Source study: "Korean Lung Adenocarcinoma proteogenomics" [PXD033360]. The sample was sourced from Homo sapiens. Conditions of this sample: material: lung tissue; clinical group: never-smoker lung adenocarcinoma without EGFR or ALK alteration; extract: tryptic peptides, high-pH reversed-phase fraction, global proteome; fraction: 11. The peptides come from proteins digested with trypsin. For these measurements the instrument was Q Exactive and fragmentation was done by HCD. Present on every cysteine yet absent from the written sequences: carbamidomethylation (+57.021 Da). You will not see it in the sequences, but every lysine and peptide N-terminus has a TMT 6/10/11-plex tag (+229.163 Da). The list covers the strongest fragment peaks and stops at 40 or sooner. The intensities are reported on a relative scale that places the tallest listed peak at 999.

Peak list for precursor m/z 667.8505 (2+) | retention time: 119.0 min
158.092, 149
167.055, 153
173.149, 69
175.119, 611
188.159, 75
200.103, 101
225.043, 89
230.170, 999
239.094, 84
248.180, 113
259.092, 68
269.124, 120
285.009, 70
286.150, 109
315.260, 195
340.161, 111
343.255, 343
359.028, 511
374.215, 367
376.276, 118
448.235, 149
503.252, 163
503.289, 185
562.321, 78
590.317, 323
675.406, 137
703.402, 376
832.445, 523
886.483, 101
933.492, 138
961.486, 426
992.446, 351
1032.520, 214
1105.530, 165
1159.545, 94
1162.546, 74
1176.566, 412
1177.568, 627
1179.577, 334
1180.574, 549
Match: LCSLEEAQR
Est. probability: 99%
Modified residues: only the fixed ones
Elemental formula: C52[13C]4H96N15[15N]O19S
Error: +0.1 ppm
Cleavages seen: 8 of 8
Species: Homo sapiens
Order not shown by the fragments: none
Ion assignments:
158.092, 149 = y1-NH3
167.055, 153 = unknown
173.149, 69 = unknown
175.119, 611 = y1
188.159, 75 = unknown
200.103, 101 = int AQ
225.043, 89 = unknown
230.170, 999 = cleaved tag
239.094, 84 = unknown
248.180, 113 = unknown
259.092, 68 = int EE
269.124, 120 = unknown
285.009, 70 = unknown
286.150, 109 = y2-NH3
315.260, 195 = a1
340.161, 111 = unknown
343.255, 343 = b1
359.028, 511 = unknown
374.215, 367 = y3
376.276, 118 = unknown
448.235, 149 = unknown
503.252, 163 = y4
503.289, 185 = b2
562.321, 78 = a3
590.317, 323 = b3
675.406, 137 = a4
703.402, 376 = b4
832.445, 523 = b5
886.483, 101 = unknown
933.492, 138 = a6
961.486, 426 = b6
992.446, 351 = y8
1032.520, 214 = b7
1105.530, 165 = unknown
1159.545, 94 = unknown
1162.546, 74 = unknown
1176.566, 412 = unknown
1177.568, 627 = unknown
1179.577, 334 = unknown
1180.574, 549 = unknown